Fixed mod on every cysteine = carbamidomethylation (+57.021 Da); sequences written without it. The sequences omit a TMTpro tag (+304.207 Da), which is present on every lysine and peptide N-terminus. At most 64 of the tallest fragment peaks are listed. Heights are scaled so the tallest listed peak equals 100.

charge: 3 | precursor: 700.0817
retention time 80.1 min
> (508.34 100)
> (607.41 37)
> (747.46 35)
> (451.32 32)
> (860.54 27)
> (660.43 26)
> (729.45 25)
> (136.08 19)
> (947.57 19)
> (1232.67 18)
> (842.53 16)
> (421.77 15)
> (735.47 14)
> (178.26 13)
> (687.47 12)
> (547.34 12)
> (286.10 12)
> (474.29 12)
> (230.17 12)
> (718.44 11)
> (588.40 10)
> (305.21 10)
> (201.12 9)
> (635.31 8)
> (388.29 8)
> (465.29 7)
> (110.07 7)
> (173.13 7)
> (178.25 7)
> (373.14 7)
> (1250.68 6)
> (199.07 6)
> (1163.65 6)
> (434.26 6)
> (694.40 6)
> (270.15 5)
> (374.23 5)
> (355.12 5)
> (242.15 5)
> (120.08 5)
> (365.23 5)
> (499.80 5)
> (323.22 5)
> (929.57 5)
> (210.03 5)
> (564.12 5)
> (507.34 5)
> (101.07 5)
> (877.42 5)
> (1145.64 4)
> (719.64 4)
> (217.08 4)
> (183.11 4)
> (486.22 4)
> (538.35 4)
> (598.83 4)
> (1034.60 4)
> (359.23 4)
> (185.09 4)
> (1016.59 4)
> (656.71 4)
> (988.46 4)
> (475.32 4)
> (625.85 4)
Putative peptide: ELLSISSESLQVGK
Match probability: 99%
Modified residues: only the fixed ones | Calculated mass: 2097.2178 Da | Cleavages seen: 13 of 13 | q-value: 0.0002 | From protein: Suppressor of IKBKE 1 (Sike1, Q9CPR7) | Location: 182-195 | Taxon: Mus musculus | Measured neutral mass: 2097.223 Da | Residues the ladder does not order: none
Peaks accounted for:
> (508.34 100) y(2)
> (607.41 37) y(3)
> (747.46 35) b(4)
> (451.32 32) y(1)
> (860.54 27) b(5)
> (660.43 26) b(3)
> (729.45 25) b(4)-H2O
> (136.08 19) ?
> (947.57 19) b(6)
> (1232.67 18) b(9)-H2O
> (842.53 16) b(5)-H2O
> (421.77 15) ?
> (735.47 14) y(4)
> (178.26 13) ?
> (687.47 12) ?
> (547.34 12) b(2)
> (286.10 12) ?
> (474.29 12) ?
> (230.17 12) ?
> (718.44 11) y(4)-NH3
> (588.40 10) ?
> (305.21 10) tag ion
> (201.12 9) internal LS
> (635.31 8) ?
> (388.29 8) ?
> (465.29 7) ?
> (110.07 7) ?
> (173.13 7) internal LS-CO
> (178.25 7) ?
> (373.14 7) ?
> (1250.68 6) b(9)
> (199.07 6) internal SE-H2O
> (1163.65 6) b(8)
> (434.26 6) b(1)
> (694.40 6) p-NH3^3
> (270.15 5) ?
> (374.23 5) ?
> (355.12 5) ?
> (242.15 5) internal LQ
> (120.08 5) ?
> (365.23 5) ?
> (499.80 5) ?
> (323.22 5) ?
> (929.57 5) b(6)-H2O
> (210.03 5) ?
> (564.12 5) ?
> (507.34 5) ?
> (101.07 5) imm(Q)
> (877.42 5) ?
> (1145.64 4) b(8)-H2O
> (719.64 4) ?
> (217.08 4) internal SE
> (183.11 4) internal LS-H2O
> (486.22 4) ?
> (538.35 4) ?
> (598.83 4) ?
> (1034.60 4) b(7)
> (359.23 4) ?
> (185.09 4) ?
> (1016.59 4) b(7)-H2O
> (656.71 4) ?
> (988.46 4) ?
> (475.32 4) ?
> (625.85 4) ?

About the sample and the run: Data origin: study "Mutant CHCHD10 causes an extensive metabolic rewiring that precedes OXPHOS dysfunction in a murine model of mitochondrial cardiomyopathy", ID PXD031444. The sample was obtained from Mus musculus. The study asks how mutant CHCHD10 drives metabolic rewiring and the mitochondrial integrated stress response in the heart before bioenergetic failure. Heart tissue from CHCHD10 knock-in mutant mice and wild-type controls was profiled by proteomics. Conditions of this sample: material: heart. Digestion of the proteins employed trypsin. MS/MS on Orbitrap Fusion Lumos, fragmentation by HCD.